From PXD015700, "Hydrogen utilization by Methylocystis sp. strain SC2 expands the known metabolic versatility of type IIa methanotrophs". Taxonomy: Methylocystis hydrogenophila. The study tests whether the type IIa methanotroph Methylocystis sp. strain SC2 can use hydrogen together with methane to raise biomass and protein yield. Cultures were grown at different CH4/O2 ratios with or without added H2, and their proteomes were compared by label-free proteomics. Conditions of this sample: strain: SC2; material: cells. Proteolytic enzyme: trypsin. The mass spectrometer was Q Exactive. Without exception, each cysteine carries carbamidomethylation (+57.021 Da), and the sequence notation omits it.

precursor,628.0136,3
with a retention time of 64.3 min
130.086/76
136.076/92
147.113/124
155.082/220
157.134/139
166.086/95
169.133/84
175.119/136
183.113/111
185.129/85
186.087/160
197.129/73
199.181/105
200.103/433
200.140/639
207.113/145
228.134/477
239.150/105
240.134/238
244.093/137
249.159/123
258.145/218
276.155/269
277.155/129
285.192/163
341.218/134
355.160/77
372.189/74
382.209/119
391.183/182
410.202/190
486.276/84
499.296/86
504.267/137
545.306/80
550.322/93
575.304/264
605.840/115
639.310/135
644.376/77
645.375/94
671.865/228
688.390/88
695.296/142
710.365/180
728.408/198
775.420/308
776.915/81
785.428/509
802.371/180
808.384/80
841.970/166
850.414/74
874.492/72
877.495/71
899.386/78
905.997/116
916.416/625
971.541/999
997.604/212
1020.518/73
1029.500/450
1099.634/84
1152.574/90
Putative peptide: AGALNIDQKPVSIAIDEK (prob. 99%)
Modifications: none
Elemental formula: C82H140N22O28
Error: -0.9 ppm
Backbone bonds with an ion: 16 of 17
Measured neutral mass: 1881.019 Da
Ions assigned: 147.113 is y1 | 276.155 is y2 | 391.183 is y3 | 504.267 is y4 | 575.304 is y5 | 688.390 is y6 | 775.420 is y7 | 874.492 is y8 | 971.541 is y9 | 486.276 is y9++ | 1099.634 is y10 | 550.322 is y10++ | 671.865 is y12++ | 728.408 is y13++ | 785.428 is y14++ | 841.970 is y15++ | 877.495 is y16++ | 905.997 is y17++ | 200.103 is b3 | 130.086 is y1-NH3 | 258.145 is y2-H2O | 605.840 is y11-NH3++ | 776.915 is y14-NH3++ | 410.202 is b5-NH3 | 545.306 is b11-H2O++ | 157.134 is int. AL-CO | 169.133 is int. PV-CO | 185.129 is int. AL | 197.129 is int. PV | 200.140 is int. LN-CO | 228.134 is int. LN | 244.093 is int. DQ | 341.218 is int. LNI | 372.189 is int. DQK